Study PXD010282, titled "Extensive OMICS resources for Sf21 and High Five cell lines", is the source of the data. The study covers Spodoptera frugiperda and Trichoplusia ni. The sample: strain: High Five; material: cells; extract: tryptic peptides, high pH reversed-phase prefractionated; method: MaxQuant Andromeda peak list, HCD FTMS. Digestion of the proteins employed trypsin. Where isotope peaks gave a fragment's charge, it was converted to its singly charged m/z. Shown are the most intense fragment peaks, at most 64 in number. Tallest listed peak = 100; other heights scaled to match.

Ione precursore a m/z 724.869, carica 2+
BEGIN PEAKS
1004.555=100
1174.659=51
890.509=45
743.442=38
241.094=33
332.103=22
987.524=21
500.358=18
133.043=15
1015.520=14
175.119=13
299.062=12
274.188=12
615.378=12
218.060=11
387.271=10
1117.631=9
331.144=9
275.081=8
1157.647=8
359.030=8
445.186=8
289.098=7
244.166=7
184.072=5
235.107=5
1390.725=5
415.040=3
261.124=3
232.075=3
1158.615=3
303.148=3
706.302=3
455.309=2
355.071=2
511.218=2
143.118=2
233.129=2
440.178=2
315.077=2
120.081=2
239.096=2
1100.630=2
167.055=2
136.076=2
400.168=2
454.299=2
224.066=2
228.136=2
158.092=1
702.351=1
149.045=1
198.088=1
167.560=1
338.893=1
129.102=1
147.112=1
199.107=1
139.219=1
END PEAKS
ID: (carb)-AC(cam)GLNFQDLIVR
How sure: 85%
Explained intensity: 72%; Bonds covered: 10 of 11; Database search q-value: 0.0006; Order not shown by the fragments: A1-C2
Peaks accounted for: F immonium at 120.081, C(cam) immonium at 133.043, y1-NH3 at 158.092, y1 at 175.119, int(C(cam)G) at 218.060, int(LN) at 228.136, y2 at 274.188, b2 at 275.081, int(C(cam)GL) at 331.144, b3 at 332.103, y3 at 387.271, b4 at 445.186, y4 at 500.358, y5 at 615.378, b6 at 706.302, y6 at 743.442, y7 at 890.509, y8-NH3 at 987.524, y8 at 1004.555, y9 at 1117.631, y10 at 1174.659